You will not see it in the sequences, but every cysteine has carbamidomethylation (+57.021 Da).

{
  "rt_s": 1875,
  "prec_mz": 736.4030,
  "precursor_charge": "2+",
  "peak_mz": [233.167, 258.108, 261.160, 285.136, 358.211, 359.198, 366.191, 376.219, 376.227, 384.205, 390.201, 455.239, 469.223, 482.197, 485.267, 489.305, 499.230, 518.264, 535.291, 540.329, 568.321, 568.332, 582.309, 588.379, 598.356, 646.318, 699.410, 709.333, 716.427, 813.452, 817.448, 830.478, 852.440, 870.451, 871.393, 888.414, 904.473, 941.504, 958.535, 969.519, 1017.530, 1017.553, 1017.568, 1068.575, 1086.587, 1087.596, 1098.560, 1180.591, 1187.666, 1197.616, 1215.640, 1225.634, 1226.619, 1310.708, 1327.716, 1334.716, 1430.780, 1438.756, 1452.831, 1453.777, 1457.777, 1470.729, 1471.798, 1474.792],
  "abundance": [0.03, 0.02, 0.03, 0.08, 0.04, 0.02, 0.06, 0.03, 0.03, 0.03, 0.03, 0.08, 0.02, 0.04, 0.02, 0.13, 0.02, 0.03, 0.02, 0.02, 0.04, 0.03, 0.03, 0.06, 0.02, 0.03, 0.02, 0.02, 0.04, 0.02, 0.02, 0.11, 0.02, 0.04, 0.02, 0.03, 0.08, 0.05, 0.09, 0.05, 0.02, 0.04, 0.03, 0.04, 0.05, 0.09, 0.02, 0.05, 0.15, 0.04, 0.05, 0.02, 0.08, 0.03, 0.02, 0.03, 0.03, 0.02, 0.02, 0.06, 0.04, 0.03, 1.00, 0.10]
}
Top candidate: HFVALSTNVQEVK
Certainty: 99%
Chemical formula: C66H106N18O20
Matched intensity: 50%
Cleavages seen: 9 of 12
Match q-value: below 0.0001
Source protein: Glucose-6-phosphate isomerase (pgi, A0A3M7LCY7)
Residues: 237-249
Observed mass: 1470.791 Da
Interpreted peaks: 285.136: b2, 366.191: b3-H2O, 384.205: b3, 455.239: b4, 485.267: b9++, 540.329: a5, 568.321: b5, 817.448: y7, 852.440: b8-H2O, 870.451: b8, 904.473: y8, 969.519: b9, 1017.553: y9, 1187.666: y11, 1226.619: b11, 1334.716: y12, 1471.798: p

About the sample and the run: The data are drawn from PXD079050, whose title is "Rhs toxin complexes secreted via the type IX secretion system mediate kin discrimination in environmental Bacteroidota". This sample is of Chryseobacterium nematophagum origin. Recorded for this sample: material: culture supernatant (secreted proteins); time: overnight culture; extract: TCA precipitation. The digest was prepared with trypsin. What were the spectra measured on? timsTOF HT.